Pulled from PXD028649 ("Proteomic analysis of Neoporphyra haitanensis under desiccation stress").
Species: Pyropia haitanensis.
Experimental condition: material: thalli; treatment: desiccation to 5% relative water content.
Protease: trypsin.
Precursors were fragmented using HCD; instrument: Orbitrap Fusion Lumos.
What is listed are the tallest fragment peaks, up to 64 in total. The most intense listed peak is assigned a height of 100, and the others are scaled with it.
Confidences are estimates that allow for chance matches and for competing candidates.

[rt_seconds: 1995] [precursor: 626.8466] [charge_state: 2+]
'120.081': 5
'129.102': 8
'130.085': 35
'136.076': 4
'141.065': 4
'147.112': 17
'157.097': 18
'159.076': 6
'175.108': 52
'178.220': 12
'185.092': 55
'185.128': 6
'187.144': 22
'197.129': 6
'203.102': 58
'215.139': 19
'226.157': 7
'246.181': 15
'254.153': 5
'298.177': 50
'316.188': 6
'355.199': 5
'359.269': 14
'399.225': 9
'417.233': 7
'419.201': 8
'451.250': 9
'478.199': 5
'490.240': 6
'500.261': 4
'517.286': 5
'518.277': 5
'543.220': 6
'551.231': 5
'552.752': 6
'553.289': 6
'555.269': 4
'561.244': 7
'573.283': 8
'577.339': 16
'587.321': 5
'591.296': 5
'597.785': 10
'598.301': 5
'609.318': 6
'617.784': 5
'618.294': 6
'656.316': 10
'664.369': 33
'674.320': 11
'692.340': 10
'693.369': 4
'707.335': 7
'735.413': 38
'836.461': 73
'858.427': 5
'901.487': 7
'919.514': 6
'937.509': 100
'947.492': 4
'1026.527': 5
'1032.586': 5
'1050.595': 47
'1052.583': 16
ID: TTLTTASSMLVK (prob. 99%)
Chemical formula: C53H97N13O19S | Matched intensity: 73% | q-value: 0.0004 | Order taken from the database: S8-M9
Peaks accounted for:
  129.102 y1-H2O
  130.085 y1-NH3
  141.065 int(AS-H2O)
  147.112 y1
  159.076 int(AS)
  175.108 a2
  185.092 b2-H2O
  187.144 int(TL-CO)
  197.129 int(TL-H2O)
  203.102 b2
  215.139 int(TL)
  246.181 y2
  298.177 b3-H2O
  316.188 b3
  359.269 y3
  399.225 b4-H2O
  417.233 b4
  517.286 y10-NH3++
  518.277 b5
  577.339 y5
  664.369 y6
  735.413 y7
  836.461 y8
  937.509 y9
  1032.586 y10-H2O
  1050.595 y10